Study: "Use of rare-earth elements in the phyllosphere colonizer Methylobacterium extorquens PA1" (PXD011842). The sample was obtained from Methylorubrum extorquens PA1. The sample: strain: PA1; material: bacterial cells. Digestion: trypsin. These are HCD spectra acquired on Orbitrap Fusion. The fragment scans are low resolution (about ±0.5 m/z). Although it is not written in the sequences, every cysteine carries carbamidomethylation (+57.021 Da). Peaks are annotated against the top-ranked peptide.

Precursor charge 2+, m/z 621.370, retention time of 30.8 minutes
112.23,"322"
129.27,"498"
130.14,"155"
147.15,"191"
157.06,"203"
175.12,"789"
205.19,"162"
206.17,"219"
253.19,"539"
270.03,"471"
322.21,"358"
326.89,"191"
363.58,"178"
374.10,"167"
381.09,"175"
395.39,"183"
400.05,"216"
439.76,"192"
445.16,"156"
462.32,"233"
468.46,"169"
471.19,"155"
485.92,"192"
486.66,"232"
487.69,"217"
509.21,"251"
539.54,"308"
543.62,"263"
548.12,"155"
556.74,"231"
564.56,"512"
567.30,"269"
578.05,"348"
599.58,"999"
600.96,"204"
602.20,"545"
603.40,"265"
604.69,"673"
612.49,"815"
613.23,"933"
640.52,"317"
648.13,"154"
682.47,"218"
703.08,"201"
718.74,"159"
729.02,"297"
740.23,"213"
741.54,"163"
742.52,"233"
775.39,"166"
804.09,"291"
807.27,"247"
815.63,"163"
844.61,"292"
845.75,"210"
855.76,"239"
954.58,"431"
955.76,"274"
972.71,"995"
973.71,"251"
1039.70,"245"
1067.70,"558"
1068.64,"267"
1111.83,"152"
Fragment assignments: 175.12 y1 +R, 602.20 y5, 844.61 y7 +LE, 972.71 y8 +Q, 640.52 b5, 741.54 b6 +T, 954.58 b8 +NV, 1067.70 b9 +I, 253.19 b2-17, 612.49 prec-18^2, 613.23 prec-17^2, 955.76 b8 isotope, 973.71 y8 isotope, 1068.64 b9 isotope
Peptide candidates: {"LRQLETNVIR": 0.99}
Elemental formula: C53H96N18O16
Monoisotopic mass: 1240.7252 Da
Matched intensity: 36%
Bonds covered: 6 of 9
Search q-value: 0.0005
Protein: L,D-transpeptidase family protein (KEC54_08040, A0A1P8QIM4)
Location: 163-172